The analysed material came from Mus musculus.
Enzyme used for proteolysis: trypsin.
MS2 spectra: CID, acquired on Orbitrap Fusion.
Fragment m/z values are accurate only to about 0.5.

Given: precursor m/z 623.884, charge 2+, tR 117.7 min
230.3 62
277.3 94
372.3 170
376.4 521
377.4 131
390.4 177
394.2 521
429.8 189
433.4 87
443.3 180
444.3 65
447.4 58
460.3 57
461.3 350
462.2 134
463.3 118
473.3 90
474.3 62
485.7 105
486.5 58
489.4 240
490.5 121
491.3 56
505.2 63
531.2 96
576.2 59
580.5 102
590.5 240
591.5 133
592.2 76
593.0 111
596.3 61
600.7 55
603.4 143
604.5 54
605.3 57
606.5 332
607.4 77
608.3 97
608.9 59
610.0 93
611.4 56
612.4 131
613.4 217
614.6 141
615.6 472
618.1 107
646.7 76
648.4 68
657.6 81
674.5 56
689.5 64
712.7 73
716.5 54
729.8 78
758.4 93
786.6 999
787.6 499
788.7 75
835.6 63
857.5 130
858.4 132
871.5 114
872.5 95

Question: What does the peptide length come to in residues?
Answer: 9 residues.

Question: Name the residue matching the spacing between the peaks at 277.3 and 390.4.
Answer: The match is leucine or isoleucine (L/I): gap 113.1, residue mass 113.1.

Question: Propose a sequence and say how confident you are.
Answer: EFIAPVTLK(tmt) (prob. 99%)

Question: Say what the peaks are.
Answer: y5+ (786.6), y5++ (394.2), y1+ (376.4), y5+ M+1 (787.6), b4+ (461.3), y2+ (489.4), y3+ (590.5), b4-H2O+ (443.3), b3+ (390.4), b3-H2O+ (372.3), b4+ M+1 (462.2), y1+ M+1 (377.4), y6+ (857.5), b8+ (871.5), b2+ (277.3), b7+ (758.4), b6+ (657.6), b4-H2O+ M+1 (444.3), y4+ (689.5)

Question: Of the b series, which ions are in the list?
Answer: b2, b3, b4, b6, b7 and b8.